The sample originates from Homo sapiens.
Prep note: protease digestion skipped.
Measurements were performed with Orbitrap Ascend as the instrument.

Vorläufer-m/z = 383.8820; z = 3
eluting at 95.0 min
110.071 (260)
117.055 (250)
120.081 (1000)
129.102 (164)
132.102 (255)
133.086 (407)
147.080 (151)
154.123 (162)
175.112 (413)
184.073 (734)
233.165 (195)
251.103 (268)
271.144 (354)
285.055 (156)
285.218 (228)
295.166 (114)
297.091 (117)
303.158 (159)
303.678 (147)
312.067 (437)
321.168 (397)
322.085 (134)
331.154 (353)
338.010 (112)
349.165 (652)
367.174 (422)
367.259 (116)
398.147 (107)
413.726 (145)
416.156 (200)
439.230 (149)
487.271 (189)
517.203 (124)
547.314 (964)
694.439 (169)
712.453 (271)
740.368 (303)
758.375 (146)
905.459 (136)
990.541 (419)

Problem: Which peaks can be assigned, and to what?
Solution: 132.102 is y1, 416.156 is b3, 517.203 is b4, 758.375 is b6, 905.459 is b7, 398.147 is b3-H2O, 740.368 is b6-H2O, 251.103 is a2, 110.071 is immonium H, 120.081 is immonium F

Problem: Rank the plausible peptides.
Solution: {"DYHTKLFLI": "99%"}

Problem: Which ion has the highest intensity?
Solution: The peak at m/z 120.081 comes from immonium F, that is, the immonium ion of phenylalanine.

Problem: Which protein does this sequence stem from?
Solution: Mediator of RNA polymerase II transcription subunit 16 (MED16, Q9Y2X0), residues 546 to 554.